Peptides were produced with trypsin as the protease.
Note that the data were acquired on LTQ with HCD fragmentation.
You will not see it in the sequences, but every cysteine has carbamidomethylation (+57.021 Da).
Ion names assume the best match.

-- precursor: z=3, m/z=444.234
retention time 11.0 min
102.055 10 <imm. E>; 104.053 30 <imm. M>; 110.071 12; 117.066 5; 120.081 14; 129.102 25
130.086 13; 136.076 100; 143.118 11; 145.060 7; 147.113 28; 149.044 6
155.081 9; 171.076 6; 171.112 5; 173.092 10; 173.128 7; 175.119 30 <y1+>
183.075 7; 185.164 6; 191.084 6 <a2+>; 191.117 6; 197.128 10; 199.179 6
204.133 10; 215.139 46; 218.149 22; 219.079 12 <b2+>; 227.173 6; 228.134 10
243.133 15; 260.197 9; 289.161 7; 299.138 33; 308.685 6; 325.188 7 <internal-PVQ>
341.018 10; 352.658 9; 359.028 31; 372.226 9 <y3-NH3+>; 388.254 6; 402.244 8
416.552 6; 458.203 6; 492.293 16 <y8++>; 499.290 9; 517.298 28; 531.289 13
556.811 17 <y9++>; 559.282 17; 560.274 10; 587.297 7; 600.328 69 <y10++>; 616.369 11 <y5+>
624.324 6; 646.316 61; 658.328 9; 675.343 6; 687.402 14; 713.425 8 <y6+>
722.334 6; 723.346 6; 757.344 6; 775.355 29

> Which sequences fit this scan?
MSENRPVQTLR, 0.99

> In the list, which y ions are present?
y1, y5, y6, y8, y9 and y10.

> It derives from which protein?
2-oxoglutarate dehydrogenase, mitochondrial (At3g55410, F4IWV2), residues 179 to 189; number of other genes with the same peptide: 2.